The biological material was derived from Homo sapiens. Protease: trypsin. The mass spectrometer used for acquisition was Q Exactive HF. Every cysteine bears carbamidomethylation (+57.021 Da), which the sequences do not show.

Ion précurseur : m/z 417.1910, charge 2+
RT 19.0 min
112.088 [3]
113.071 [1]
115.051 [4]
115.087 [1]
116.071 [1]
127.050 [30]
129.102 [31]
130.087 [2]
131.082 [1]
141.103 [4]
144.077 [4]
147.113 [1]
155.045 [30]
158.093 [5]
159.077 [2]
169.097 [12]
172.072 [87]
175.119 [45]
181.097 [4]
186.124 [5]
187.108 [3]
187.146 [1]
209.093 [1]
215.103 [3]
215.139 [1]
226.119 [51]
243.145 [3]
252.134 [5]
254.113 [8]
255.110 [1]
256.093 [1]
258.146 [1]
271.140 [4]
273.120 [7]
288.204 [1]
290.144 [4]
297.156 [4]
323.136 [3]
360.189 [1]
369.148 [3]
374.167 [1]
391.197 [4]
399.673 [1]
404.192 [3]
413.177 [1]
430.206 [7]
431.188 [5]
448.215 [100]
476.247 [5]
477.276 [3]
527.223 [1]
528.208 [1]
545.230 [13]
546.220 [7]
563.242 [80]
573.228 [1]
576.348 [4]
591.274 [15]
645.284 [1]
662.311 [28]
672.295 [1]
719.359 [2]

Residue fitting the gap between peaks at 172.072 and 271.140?
The separation is 99.068, consistent with valine (V) at residue mass 99.068.

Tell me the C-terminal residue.
Arginine, written R.

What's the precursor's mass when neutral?
832.367 Da, which is the difference m/z − 1.00728 multiplied by 2.

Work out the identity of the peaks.
448.215 (y4), 172.072 (b2), 563.242 (y5), 175.119 (y1), 155.045 (b2-NH3), 662.311 (y6), 545.230 (y5-H2O), 254.113 (b3-NH3), 546.220 (y5-NH3), 273.120 (y2-NH3), 430.206 (y4-H2O), 158.093 (y1-NH3), 431.188 (y4-NH3), 391.197 (y3), 290.144 (y2), 144.077 (a2), 271.140 (b3), 243.145 (a3), 112.088 (immonium R-NH3), 187.108 (VD-CO internal), 215.103 (VD internal), 159.077 (GT internal), 374.167 (y3-NH3), 645.284 (y6-NH3), 131.082 (GT-CO internal)

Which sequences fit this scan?
GNVDGTDR (near certain, 99%)

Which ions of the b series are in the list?
b2 and b3.

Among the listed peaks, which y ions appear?
y1, y2, y3, y4, y5 and y6.